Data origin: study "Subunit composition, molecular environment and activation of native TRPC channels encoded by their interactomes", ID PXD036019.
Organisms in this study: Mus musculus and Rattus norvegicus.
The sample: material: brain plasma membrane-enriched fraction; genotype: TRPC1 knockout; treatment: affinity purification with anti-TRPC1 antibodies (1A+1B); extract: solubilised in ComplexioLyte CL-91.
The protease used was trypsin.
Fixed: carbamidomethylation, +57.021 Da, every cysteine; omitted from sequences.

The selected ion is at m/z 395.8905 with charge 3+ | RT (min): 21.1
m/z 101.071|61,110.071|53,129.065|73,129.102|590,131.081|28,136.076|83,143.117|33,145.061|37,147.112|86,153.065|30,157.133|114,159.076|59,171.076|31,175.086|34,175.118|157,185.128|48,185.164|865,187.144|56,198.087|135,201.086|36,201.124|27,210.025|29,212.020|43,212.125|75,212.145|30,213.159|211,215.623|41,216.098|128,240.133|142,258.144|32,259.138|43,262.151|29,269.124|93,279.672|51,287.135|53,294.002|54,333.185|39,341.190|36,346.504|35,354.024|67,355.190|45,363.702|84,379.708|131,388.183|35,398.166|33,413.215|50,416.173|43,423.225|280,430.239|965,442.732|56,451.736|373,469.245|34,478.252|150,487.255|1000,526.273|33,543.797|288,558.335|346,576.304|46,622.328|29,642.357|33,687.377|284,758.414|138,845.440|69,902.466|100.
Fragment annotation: y(1) +R 175.118 | y(2) +S 262.151 | y(3) +A 333.185 | y(4) +P 430.239 | y(4)^2 215.623 | y(5) +K 558.335 | y(5)^2 279.672 | y(6) +Q(+0.98) 687.377 | y(7) +A 758.414 | y(7)^2 379.708 | y(8) +S 845.440 | y(8)^2 423.225 | y(9) +G 902.466 | y(9)^2 451.736 | y(10)^2 +A 487.255 | y(11)^2 +L 543.797 | b(2) +VL 213.159 | y(4)-NH3 413.215 | y(9)-H2O^2 442.732 | y(10)-H2O^2 478.252 | a(2) 185.164 | internal AG-CO 101.071 | internal AG 129.065 | internal SA-CO 131.081 | internal GS 145.061 | internal LA-CO 157.133 | internal SA 159.076 | internal LA 185.128 | internal AGS-H2O 198.087 | internal AQ(+0.98) 201.086 | internal AGS 216.098 | internal Q(+0.98)K 258.144 | internal AGSA 287.135
Possible peptides: {"VLAGSAQ(+0.98)KPASR": 0.99}
Molecular formula: C50H88N16O17
Theoretical neutral mass: 1184.6513 Da
Mass error: -1.4 ppm
Intensity explained: 76%
Bond coverage: 11 of 11
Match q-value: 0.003
Order taken from the database: none